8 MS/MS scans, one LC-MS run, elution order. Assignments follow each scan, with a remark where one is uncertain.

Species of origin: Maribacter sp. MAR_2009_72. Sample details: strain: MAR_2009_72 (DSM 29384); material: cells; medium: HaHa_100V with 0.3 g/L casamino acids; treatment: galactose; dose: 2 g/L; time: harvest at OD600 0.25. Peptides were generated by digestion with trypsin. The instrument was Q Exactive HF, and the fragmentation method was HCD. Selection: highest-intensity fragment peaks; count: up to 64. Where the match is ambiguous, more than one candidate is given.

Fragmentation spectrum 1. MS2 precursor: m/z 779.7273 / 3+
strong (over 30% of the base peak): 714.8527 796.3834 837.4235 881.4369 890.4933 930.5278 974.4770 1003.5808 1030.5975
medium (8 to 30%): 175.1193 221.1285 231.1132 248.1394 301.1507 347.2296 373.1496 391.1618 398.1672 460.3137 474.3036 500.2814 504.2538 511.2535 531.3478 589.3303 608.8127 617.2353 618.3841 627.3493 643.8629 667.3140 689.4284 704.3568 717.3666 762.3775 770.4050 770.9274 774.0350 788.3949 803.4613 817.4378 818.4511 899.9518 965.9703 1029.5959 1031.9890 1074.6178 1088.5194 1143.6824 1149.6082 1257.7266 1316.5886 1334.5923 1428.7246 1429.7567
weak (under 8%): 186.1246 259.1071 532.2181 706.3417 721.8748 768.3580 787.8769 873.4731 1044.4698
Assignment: GKDMATIASDN(+0.98)GTAISNASALTVK
Reliability: good, 95%
Fragment ions:
186.1246 b2
301.1507 b3
347.2296 y3
460.3137 y4
531.3478 y5
618.3841 y6
689.4284 y7
717.3666 b7
788.3949 b8
803.4613 y8
873.4731 y9-NH3
890.4933 y9
1003.5808 y10
1074.6178 y11
1316.5886 b14-H2O
1334.5923 b14

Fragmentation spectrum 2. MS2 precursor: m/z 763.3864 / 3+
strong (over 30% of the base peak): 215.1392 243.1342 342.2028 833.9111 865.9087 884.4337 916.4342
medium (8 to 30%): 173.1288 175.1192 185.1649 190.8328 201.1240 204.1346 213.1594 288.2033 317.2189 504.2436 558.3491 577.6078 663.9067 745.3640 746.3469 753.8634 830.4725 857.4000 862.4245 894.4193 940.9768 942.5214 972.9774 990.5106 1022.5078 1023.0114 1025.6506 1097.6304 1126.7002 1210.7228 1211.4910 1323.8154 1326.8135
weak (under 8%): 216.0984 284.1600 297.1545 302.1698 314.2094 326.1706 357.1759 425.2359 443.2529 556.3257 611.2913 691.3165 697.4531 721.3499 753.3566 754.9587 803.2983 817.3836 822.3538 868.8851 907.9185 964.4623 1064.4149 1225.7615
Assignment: LEVITPEENM(+15.99)GDIVGDLNRR selected as M+2
Reliability: tentative, 45%
Lower-ranked matches: IEVITPEENM(+15.99)GDIVGDLNRR selected as M+2 (tentative, 45%)
The I/L forms fit the peaks equally well.
Fragment ions for the leading candidate:
175.1192 y1
185.1649 int VI-CO
213.1594 int VI
215.1392 a2
243.1342 b2
314.2094 a3
342.2028 b3
443.2529 int EVIT
558.3491 y4
817.3836 y14 2+
833.9111 y15-CH4SO 2+
857.4000 y15-NH3 2+
865.9087 y15 2+
884.4337 y16-CH4SO 2+
907.9185 y16-NH3 2+
916.4342 y16 2+
940.9768 y17-CH4SO 2+
964.4623 y17-NH3 2+
972.9774 y17 2+
990.5106 y18-CH4SO 2+
1022.5078 y18 2+
1023.0114 y18 2+ isotope

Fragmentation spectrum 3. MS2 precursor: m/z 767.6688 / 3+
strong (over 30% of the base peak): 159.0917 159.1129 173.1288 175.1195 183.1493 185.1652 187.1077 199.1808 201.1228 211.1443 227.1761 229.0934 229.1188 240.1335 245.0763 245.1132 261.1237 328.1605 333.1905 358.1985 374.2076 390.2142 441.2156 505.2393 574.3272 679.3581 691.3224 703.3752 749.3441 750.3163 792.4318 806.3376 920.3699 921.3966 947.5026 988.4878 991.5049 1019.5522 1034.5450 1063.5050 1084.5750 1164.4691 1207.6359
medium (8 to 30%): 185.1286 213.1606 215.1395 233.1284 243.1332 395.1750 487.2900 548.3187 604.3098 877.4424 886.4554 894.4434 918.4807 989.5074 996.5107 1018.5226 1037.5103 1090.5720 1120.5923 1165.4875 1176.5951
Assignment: YPIISIEDGM(+15.99)DENDWDGWK selected as M+2
Reliability: firm, 99%
Fragment ions:
159.0917 immonium W
233.1284 a2
261.1237 b2
333.1905 y2
374.2076 b3
390.2142 y3
487.2900 b4
505.2393 y4
574.3272 b5
691.3224 y5
806.3376 y6
988.4878 b9
1164.4691 y9

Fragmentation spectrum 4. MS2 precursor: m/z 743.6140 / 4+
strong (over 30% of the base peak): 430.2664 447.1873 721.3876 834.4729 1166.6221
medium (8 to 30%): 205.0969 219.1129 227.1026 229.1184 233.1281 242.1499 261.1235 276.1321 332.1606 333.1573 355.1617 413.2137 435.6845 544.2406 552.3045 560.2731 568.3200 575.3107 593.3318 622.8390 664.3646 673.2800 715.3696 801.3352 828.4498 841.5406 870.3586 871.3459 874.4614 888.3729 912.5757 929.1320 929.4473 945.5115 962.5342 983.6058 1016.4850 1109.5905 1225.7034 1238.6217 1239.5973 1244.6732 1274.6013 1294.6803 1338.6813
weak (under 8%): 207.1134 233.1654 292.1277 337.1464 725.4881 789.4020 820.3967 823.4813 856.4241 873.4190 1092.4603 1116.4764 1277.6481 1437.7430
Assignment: DLPYADPEQSFGAGNLQGFQIGAYPSVK selected as M+2
Reliability: fair, 80%
Lower-ranked matches: DLPYADPEQSFGAGN(+0.98)LQGFQIGAYPSVK selected as M+1 (speculative, 5%)
Either deamidation, or the instrument picked a heavier isotope.
Fragment ions for the leading candidate:
205.0969 int FG
227.1026 int PE
229.1184 b2
233.1281 int PY-CO
242.1499 int LQ
261.1235 int PY
276.1321 int FQ
292.1277 int SFG
332.1606 int PYA
333.1573 int QGF
355.1617 int PEQ
413.2137 int GNLQ
430.2664 y4
447.1873 int PYAD
544.2406 int PYADP
560.2731 b5
593.3318 y5
664.3646 y6
673.2800 int PYADPE
721.3876 y7
834.4729 y8
945.5115 y9-NH3
962.5342 y9
1109.5905 y10
1116.4764 b10
1166.6221 y11
1277.6481 y12-NH3
1294.6803 y12

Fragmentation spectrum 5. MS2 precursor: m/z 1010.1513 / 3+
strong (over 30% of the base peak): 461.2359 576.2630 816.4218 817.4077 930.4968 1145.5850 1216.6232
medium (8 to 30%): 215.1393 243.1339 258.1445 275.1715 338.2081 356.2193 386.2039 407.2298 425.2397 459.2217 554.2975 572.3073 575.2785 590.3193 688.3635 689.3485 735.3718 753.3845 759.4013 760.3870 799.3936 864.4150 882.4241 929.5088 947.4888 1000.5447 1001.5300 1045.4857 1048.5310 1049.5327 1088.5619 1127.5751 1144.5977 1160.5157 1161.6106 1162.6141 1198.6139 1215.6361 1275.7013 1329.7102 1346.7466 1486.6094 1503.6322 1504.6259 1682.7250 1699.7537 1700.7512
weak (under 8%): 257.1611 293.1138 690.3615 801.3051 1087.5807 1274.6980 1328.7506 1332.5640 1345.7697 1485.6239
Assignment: ELLSFYEYDGDNGPVIAGSALGALN(+0.98)GEQK
Reliability: good, 95%
Fragment ions:
215.1393 a2
243.1339 b2
257.1611 y2-H2O
258.1445 y2-NH3
275.1715 y2
293.1138 int YE
338.2081 b3-H2O
356.2193 b3
386.2039 y3-H2O
425.2397 b4-H2O
461.2359 y4
572.3073 b5-H2O
576.2630 y5
590.3193 b5
689.3485 y6
735.3718 b6-H2O
753.3845 b6
760.3870 y7
799.3936 y8-H2O
817.4077 y8
864.4150 b7-H2O
882.4241 b7
930.4968 y9
1001.5300 y10
1045.4857 b8
1088.5619 y11
1127.5751 y12-H2O
1145.5850 y12
1160.5157 b9
1198.6139 y13-H2O
1216.6232 y13
1329.7102 y14
1332.5640 b11
1485.6239 b13-H2O
1486.6094 b13-NH3
1503.6322 b13
1504.6259 b13 isotope
1682.7250 b15-NH3
1699.7537 b15
1700.7512 b15 isotope

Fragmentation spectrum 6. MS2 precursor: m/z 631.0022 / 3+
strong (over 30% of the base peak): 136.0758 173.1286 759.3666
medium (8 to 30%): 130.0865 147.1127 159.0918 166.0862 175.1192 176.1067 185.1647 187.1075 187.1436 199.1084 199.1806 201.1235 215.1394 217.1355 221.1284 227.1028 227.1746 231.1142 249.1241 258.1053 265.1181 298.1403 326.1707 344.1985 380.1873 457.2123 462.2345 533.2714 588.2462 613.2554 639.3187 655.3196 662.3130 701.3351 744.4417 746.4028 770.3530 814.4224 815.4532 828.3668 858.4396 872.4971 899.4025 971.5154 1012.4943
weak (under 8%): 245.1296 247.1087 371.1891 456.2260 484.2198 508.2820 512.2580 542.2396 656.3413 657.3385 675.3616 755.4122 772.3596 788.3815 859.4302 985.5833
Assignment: SLPEVMM(+15.99)ILVPEAWEK selected as M+3
Reliability: fair, 75%
Lower-ranked matches: SLPEVM(+15.99)MILVPEAWEK selected as M+3 (speculative, 15%)
Too few site-determining ions to place the modification firmly.
Fragment ions for the leading candidate:
130.0865 y1-NH3
147.1127 y1
159.0918 immonium W
173.1286 a2
201.1235 b2
298.1403 int PEA
326.1707 int PEV
380.1873 y6 2+
457.2123 int PEVM
462.2345 y3
484.2198 int PEAW
533.2714 y4
639.3187 b6-H2O
662.3130 y5
759.3666 y6
858.4396 y7
971.5154 y8

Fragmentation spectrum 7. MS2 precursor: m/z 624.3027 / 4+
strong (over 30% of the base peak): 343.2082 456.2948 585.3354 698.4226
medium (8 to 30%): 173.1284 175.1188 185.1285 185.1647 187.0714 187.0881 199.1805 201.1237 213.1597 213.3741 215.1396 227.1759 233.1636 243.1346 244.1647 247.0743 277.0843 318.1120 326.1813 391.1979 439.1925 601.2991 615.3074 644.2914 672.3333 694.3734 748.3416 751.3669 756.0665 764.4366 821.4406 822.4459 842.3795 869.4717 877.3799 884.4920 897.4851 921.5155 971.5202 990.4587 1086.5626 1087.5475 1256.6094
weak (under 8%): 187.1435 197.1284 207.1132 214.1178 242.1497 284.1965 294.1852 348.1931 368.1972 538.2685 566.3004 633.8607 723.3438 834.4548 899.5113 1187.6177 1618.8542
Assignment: WVDTVM(+15.99)ELMDAVDSWIELPAR selected as M+2
Reliability: firm, 99%
Fragment ions:
175.1188 y1
318.1120 int MDA
326.1813 y3-NH3
343.2082 y3
456.2948 y4
585.3354 y5
601.2991 b5
698.4226 y6
748.3416 b6
877.3799 b7
884.4920 y7
971.5202 y8
990.4587 b8
1086.5626 y9

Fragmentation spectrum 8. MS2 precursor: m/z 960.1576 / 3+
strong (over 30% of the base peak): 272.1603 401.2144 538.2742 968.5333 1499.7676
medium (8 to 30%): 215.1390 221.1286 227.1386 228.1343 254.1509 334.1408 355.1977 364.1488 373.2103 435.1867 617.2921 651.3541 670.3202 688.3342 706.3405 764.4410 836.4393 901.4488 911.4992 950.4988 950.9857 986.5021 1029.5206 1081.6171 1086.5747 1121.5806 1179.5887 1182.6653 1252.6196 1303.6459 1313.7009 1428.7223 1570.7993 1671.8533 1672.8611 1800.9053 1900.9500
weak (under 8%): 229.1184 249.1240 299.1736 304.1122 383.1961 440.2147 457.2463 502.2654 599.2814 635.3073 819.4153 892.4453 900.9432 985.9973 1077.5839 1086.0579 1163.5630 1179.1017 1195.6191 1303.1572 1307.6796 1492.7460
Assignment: TGLTFDALSAVETAADMTLGFLLHPER selected as M+2
Reliability: firm, 99%
Fragment ions:
215.1390 int LT
221.1286 int TF-CO
229.1184 int VE
249.1240 int TF
254.1509 b3-H2O
272.1603 b3
334.1408 int FDA
355.1977 b4-H2O
364.1488 int TFD
373.2103 b4
383.1961 y3-H2O
401.2144 y3
435.1867 int TFDA
502.2654 b5-H2O
538.2742 y4
617.2921 b6-H2O
635.3073 b6
651.3541 y5
688.3342 b7-H2O
706.3405 b7
764.4410 y6
819.4153 b8
836.4393 y15 2+
892.4453 y16-NH3 2+
900.9432 y16 2+
901.4488 y16 2+ isotope
911.4992 y7
950.4988 y17 2+
968.5333 y8
985.9973 y18 2+
986.5021 y18 2+ isotope
1029.5206 y19 2+
1081.6171 y9
1086.0579 y20 2+
1121.5806 y21 2+
1179.1017 y22 2+
1182.6653 y10
1252.6196 y23 2+
1303.1572 y24 2+
1313.7009 y11
1428.7223 y12
1499.7676 y13
1570.7993 y14
1671.8533 y15
1672.8611 y15 isotope
1800.9053 y16